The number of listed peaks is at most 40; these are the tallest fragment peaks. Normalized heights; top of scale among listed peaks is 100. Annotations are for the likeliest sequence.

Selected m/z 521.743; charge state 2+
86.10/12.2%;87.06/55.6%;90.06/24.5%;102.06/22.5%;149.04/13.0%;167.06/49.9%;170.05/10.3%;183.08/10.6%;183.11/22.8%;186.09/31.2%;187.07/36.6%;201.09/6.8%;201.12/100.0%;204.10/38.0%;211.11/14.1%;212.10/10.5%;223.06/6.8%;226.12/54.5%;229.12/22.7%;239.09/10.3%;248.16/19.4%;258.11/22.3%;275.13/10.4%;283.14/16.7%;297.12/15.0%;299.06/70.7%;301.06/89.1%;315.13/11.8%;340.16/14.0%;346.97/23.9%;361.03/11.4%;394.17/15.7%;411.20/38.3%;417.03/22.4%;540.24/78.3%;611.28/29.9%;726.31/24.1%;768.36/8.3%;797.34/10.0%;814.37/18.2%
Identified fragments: 87.06 [immonium N], 90.06 [y1], 102.06 [a1], 186.09 [y2-H2O], 187.07 [y2-NH3], 201.12 [a2], 204.10 [y2], 211.11 [b2-H2O], 229.12 [b2], 258.11 [y3-NH3], 275.13 [y3], 283.14 [int. PQG], 297.12 [int. EAN-H2O], 315.13 [int. EAN], 340.16 [int. PQGG], 411.20 [int. PQGGA], 540.24 [int. PQGGAE], 797.34 [y9-NH3], 814.37 [y9]
Match: EVPQGGAEANA (90%)
Modifications: none
Explained intensity: 53%
Protein's organism: Paracoccus denitrificans

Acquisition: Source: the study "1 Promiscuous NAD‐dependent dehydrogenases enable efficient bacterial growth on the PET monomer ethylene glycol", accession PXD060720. Species: Paracoccus denitrificans SD1. The sample: material: cells. Enzymatic digestion was performed using trypsin. Acquisition: HCD on Orbitrap Exploris 480.